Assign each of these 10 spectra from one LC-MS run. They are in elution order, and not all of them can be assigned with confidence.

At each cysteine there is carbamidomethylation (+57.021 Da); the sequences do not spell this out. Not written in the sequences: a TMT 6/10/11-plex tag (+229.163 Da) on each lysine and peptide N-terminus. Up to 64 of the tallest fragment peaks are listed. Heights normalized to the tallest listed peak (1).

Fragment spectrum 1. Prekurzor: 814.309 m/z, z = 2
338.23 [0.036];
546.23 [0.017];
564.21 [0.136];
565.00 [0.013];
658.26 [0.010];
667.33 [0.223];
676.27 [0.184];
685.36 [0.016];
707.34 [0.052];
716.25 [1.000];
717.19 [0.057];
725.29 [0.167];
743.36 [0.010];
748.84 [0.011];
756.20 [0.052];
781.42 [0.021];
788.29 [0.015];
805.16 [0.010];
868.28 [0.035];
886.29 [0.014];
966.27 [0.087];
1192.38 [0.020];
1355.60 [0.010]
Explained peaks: 338.23 y2 +YR, 564.21 y4 +PE, 546.23 y4-H2O, 966.27 b5-H3PO4, 1192.38 b7-H3PO4, 1355.60 b8-H3PO4
Candidate peptides:
1) S[+79.9663]RS[+79.9663]YT[+79.9663]PEYR [70%]
2) S[+79.9663]RSY[+79.9663]T[+79.9663]PEYR [10%]
3) SRS[+79.9663]Y[+79.9663]T[+79.9663]PEYR [5%]
These differ only in where the modification sits.

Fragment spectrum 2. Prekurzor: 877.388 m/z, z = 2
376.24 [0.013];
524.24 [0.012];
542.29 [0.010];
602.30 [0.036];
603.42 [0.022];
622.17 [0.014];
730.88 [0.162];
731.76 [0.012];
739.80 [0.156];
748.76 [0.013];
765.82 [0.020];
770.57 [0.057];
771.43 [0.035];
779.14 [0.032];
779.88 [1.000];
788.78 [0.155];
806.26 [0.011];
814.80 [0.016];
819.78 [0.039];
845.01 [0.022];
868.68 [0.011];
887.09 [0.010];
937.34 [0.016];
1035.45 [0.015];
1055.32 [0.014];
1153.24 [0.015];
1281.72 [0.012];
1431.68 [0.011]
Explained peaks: 376.24 y1 +K, 602.30 y3 +PE, 770.57 y5 +PA, 622.17 b3-H3PO4, 771.43 y5+i
Candidate peptides:
1) S[+79.9663]RS[+79.9663]PS[+79.9663]PAPEK [85%]
Modifications: phosphorylation on S1, phosphorylation on S3 and phosphorylation on S5; Explained intensity: 8%

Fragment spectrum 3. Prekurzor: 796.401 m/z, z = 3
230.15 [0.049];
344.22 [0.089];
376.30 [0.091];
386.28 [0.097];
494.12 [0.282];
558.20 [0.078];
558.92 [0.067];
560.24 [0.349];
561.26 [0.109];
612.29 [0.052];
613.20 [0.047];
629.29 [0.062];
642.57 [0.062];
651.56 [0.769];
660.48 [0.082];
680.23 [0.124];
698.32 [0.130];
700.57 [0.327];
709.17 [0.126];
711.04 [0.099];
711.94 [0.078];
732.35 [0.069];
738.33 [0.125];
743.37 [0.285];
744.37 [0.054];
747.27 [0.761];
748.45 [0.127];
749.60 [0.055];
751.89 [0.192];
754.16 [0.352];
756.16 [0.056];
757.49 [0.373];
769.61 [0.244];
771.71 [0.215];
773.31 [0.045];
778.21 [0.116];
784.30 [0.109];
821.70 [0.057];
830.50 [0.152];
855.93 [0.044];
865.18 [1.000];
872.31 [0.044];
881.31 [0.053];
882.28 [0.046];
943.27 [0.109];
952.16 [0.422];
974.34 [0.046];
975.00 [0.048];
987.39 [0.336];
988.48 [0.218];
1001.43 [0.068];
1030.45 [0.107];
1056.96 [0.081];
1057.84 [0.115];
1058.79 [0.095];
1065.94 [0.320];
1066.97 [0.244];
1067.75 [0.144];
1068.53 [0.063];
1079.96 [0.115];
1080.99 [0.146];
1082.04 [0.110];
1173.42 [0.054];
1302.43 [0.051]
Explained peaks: 376.30 y1 +K, 560.24 y3 +PS, 700.57 y8(2+), 757.49 y9(2+) +D, 386.28 b1 +R, 743.37 b4 +PME, 872.31 b5 +E, 987.39 b6 +D, 1173.42 b8 +GE, 1302.43 b9 +E, 830.50 b10(2+) +K, 629.29 y4-H3PO4, 558.20 y6-H3PO4(2+), 773.31 y10-H3PO4(2+), 865.18 b11-H3PO4(2+), 494.12 b6(2+) or y5-H3PO4(2+), 651.56 b9(2+) or y8-H3PO4(2+), 709.17 y9-H3PO4(2+) or y4-H2O, 952.16 y12(2+) or y13-H3PO4(2+), 561.26 y3+i, 744.37 b4+i, 988.48 b6+i
Candidate peptides:
1) RPMEEDGEEKS[+79.9663]PSK at M+1 [85%]
Modifications: phosphorylation on S11; Explained intensity: 50%

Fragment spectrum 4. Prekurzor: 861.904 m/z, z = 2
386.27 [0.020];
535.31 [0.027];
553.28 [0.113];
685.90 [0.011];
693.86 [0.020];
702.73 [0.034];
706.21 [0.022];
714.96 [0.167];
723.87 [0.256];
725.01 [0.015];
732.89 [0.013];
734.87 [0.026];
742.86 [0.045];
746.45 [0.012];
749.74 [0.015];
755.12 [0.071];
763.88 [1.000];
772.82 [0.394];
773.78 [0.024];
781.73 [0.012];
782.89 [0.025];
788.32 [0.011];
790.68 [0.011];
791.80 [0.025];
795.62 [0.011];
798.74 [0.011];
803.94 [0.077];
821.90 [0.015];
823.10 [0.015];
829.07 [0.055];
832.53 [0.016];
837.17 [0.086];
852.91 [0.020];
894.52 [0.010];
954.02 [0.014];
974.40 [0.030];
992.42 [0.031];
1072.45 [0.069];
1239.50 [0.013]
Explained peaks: 386.27 b1 +R, 553.28 b2 or y5, 852.91 p-H2O(2+)
Candidate peptides:
1) RS[+79.9663]LT[+79.9663]RS[+79.9663]PPAIR [60%]

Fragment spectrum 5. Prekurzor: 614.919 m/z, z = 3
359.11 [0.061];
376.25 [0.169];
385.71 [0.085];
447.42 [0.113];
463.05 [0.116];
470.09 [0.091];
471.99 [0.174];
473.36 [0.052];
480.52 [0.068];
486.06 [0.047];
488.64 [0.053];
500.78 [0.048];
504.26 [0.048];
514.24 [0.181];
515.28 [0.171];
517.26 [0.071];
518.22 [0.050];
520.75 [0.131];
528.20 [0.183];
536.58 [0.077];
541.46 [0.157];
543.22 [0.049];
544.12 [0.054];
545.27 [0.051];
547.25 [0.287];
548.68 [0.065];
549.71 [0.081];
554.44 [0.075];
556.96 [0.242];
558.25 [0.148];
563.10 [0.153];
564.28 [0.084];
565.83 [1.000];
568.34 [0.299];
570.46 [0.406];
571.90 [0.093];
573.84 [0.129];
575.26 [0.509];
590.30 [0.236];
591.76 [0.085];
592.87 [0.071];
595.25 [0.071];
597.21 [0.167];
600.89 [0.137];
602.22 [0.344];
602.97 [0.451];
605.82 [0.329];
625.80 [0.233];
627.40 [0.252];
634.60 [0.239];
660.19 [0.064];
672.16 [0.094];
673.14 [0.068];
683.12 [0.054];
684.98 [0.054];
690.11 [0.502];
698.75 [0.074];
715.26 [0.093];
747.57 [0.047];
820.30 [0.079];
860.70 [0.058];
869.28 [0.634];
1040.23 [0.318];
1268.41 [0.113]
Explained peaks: 575.26 y5, 690.11 y6 +D, 359.11 b1 +E, 1040.23 b7, 520.75 b7(2+), 1268.41 b9 +LD, 683.12 b10(2+) +P, 869.28 b13(2+) +ENE, 672.16 y6-H2O, 528.20 b8-H3PO4(2+), 625.80 b9-H2O(2+), 698.75 b11-H3PO4(2+), 820.30 b13-H3PO4(2+), 558.25 a3, 471.99 b2 or b7-H3PO4(2+), 568.34 b8-H2O(2+) or b3-H2O, 634.60 b9(2+) or b10-H3PO4(2+)
Candidate peptides:
1) ELNGDS[+79.9663]DLDPENES [90%]
Modifications: phosphorylation on S6; Explained intensity: 36%; Specificity: one end was not made by the enzyme

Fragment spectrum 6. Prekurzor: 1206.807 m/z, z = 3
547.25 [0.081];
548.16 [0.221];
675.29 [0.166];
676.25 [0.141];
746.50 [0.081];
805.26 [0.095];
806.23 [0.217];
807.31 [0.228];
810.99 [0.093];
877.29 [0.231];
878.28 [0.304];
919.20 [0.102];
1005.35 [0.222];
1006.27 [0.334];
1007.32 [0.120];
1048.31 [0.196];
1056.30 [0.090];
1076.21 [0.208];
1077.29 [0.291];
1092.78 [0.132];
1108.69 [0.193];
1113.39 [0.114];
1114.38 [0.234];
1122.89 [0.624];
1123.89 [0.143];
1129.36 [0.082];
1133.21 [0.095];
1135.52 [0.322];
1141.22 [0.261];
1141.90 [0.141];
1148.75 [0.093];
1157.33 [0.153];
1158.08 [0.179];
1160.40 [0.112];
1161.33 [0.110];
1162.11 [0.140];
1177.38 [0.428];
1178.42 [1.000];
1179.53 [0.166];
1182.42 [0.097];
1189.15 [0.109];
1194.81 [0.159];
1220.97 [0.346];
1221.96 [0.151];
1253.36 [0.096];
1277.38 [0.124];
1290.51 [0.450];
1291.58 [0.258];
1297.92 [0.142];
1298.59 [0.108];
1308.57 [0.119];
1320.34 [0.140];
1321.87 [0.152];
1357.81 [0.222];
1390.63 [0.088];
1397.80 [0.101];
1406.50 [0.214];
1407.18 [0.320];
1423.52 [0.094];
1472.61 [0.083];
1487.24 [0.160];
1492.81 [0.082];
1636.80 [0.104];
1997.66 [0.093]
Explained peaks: 548.16 y5, 807.31 y7 +MQ, 878.28 y8 +A, 1006.27 y9 +Q, 1077.29 y10 +A, 1178.42 y11 +T, 547.25 b3 +ADM, 805.26 b5 +EE, 919.20 b6 +N, 1048.31 b7 +E, 1177.38 b8 +E, 1290.51 b9 +I, 1997.66 b14, 1114.38 b16(2+) +ET, 1220.97 b18(2+) +NV, 1406.50 b22(2+), 1636.80 b26(2+), 1122.89 b17-H3PO4(2+), 1297.92 b20-H2O(2+), 1321.87 b21-H3PO4(2+), 1487.24 b24-H3PO4(2+), 676.25 y6 or b4, 1160.40 b8-NH3 or y11-H2O, 1423.52 b23-H3PO4(2+) or y25-H3PO4(2+), 1007.32 y9+i, 1179.53 y11+i, 1291.58 b9+i
Candidate peptides:
1) ADMEENEEIS[+79.9663]S[+79.9663]DEEETNVTAQAMQSNN[+0.9840]GR [40%]
2) ADMEENEEIS[+79.9663]S[+79.9663]DEEETNVTAQAMQSNNGR at M+1 [30%]
3) ADMEENEEIS[+79.9663]S[+79.9663]DEEETNVTAQAMQSN[+0.9840]NGR [5%]
Either deamidation, or the instrument picked a heavier isotope.

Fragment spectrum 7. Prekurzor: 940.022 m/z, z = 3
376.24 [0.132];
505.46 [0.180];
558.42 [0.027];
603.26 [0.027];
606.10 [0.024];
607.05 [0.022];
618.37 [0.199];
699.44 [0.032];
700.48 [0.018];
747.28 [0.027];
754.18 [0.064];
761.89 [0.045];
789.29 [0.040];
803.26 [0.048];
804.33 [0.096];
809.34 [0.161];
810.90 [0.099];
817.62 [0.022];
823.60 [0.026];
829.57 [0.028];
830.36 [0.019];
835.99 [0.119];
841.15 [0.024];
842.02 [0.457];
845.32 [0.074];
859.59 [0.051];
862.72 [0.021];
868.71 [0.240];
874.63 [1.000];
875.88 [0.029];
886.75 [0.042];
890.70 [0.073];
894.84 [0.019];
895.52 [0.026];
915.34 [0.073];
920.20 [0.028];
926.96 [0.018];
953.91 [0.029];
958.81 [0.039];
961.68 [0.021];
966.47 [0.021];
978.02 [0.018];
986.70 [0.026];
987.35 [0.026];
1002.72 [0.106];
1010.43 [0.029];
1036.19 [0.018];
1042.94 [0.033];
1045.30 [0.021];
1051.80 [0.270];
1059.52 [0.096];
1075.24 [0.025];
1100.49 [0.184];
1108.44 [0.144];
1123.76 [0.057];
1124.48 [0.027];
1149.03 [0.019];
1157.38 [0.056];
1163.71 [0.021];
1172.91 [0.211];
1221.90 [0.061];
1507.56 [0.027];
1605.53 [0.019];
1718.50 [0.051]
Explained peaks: 376.24 y1 +K, 505.46 y2 +E, 618.37 y3 +L, 804.33 y5 +GE, 1100.49 y7 +S[+79.9663]E, 603.26 b4, 789.29 b5 +W, 1605.53 b11, 803.26 b11(2+), 1718.50 b12 +L, 1157.38 b17(2+), 1221.90 b18(2+) +E, 558.42 y8-H3PO4(2+), 966.47 y14-H3PO4(2+), 1059.52 y15-H3PO4(2+), 1507.56 b11-H3PO4, 754.18 b11-H3PO4(2+), 810.90 b12-H3PO4(2+), 958.81 b14-H3PO4(2+), 1051.80 b16-H3PO4(2+), 1172.91 b18-H3PO4(2+), 1108.44 y15(2+) or b17-H3PO4(2+)
Candidate peptides:
1) DSGNWDT[+79.9663]S[+79.9663]GS[+79.9663]ELS[+79.9663]EGELEK [85%]
Modifications: phosphorylation on T7, phosphorylation on S8, phosphorylation on S10 and phosphorylation on S13; Explained intensity: 40%

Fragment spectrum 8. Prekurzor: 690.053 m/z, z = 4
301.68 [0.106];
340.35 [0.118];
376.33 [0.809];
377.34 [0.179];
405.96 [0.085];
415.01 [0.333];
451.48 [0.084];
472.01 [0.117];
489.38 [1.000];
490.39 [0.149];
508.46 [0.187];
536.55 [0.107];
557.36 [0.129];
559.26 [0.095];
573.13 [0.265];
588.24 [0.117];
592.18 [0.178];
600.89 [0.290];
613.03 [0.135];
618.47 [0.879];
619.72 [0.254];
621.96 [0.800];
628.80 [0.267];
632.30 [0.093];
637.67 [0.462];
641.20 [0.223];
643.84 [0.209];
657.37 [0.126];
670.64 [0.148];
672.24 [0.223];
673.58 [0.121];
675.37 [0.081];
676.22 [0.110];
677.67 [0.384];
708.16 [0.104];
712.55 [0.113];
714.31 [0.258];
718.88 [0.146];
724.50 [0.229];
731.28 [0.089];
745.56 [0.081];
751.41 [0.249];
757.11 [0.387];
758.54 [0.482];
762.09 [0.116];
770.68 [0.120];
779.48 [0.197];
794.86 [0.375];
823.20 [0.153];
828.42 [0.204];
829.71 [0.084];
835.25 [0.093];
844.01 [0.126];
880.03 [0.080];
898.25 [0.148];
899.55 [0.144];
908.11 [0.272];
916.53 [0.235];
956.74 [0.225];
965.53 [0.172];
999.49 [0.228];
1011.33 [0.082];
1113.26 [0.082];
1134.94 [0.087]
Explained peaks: 376.33 y1 +K, 489.38 y2 +I, 618.47 y3 +E, 415.01 y5(2+) +PL, 472.01 y6(2+) +N, 536.55 y7(2+) +E, 600.89 y8(2+) +E, 758.54 y11(2+) +EGE, 823.20 y12(2+) +E, 880.03 y13(2+) +N, 588.24 b4, 999.49 b7 +DT[+79.9663]D, 621.96 b9(2+) +NE, 779.48 b12(2+) +EGE, 844.01 b13(2+) +E, 965.53 b15(2+) +EN, 1134.94 b18(2+) +PLE, 637.67 b10-H3PO4(2+), 794.86 b13-H3PO4(2+), 899.55 b14-H2O(2+), 916.53 b15-H3PO4(2+), 675.37 a5, 377.34 y1+i, 490.39 y2+i
Candidate peptides:
1) N[+0.9840]GGEDT[+79.9663]DNEEGEEENPLEIK [90%]
Modifications: deamidation on N1 and phosphorylation on T6; Explained intensity: 53%

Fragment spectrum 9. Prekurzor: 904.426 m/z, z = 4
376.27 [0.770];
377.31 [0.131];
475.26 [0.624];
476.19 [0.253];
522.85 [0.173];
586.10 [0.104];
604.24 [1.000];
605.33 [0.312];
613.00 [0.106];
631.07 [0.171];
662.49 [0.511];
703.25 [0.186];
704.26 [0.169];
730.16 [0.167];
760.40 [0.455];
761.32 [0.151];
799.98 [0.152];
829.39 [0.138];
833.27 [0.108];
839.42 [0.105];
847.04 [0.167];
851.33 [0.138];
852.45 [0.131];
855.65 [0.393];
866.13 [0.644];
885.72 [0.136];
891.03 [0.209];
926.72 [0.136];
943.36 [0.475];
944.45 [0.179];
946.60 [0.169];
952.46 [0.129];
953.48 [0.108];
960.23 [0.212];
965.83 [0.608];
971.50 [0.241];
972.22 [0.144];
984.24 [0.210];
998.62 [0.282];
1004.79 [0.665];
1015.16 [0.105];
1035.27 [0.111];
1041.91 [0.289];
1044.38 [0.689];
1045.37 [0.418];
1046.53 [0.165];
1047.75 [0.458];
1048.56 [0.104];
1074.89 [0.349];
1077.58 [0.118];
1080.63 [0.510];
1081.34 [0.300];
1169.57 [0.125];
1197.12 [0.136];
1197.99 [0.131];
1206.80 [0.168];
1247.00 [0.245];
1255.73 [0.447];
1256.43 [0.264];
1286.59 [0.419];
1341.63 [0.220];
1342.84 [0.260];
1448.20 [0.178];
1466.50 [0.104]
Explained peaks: 376.27 y1 +K, 475.26 y2 +V, 604.24 y3 +E, 703.25 y4 +V, 760.40 y5 +G, 943.36 b6, 1044.38 b7 +T, 522.85 b7(2+), 1341.63 b10 +PTV, 799.98 b12(2+) +QE, 1255.73 b19(2+), 1197.12 b18-H2O(2+), 1206.80 b19-H3PO4(2+), 377.31 y1+i, 476.19 y2+i, 605.33 y3+i, 761.32 y5+i, 1045.37 b7+i
Candidate peptides:
1) IQENTQTPTVQEES[+79.9663]EEEEVDETGVEVK [60%]
2) IQENTQTPTVQEESEEEEVDET[+79.9663]GVEVK [15%]
3) IQENTQTPT[+79.9663]VQEESEEEEVDETGVEVK [10%]
These differ only in where the modification sits.

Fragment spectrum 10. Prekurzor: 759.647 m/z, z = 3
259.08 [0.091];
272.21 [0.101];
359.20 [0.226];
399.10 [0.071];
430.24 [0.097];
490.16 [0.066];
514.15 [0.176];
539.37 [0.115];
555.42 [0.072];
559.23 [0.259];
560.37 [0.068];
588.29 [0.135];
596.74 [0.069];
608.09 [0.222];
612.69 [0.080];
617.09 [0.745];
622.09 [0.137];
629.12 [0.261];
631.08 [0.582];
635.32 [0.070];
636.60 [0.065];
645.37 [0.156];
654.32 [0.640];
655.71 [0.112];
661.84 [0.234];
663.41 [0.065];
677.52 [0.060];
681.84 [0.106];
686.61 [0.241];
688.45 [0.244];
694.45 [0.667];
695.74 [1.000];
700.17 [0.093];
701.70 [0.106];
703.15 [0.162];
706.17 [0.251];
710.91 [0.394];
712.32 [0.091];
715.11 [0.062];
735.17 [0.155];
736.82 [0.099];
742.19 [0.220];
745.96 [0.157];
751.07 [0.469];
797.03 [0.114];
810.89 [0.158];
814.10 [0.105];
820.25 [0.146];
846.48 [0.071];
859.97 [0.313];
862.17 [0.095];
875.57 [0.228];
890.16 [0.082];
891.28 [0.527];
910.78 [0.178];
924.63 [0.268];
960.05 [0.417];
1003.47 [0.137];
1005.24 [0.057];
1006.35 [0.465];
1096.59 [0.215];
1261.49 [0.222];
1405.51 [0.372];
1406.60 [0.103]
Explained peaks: -
Candidate peptides: no confident match

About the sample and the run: Sample: Homo sapiens. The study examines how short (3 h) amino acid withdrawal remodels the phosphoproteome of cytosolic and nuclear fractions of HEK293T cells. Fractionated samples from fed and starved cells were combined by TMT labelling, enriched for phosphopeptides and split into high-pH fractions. Nuclear/cytosolic fractionation; LysC/trypsin digestion, TMT labelling and pooling, Fe-NTA phosphopeptide enrichment, high-pH reversed-phase fractionation (6 fractions); nanoLC on Accucore150 C18, Orbitrap Fusion Lumos, SPS-MS3 TMT. Experimental condition: strain: HEK293T; material: cells; extract: phosphopeptide enrichment (Fe-NTA); fraction: 2. Digest: trypsin. How were the spectra acquired? On Orbitrap Fusion Lumos, using CID. Low-resolution MS/MS; allow 0.5 m/z on fragment masses.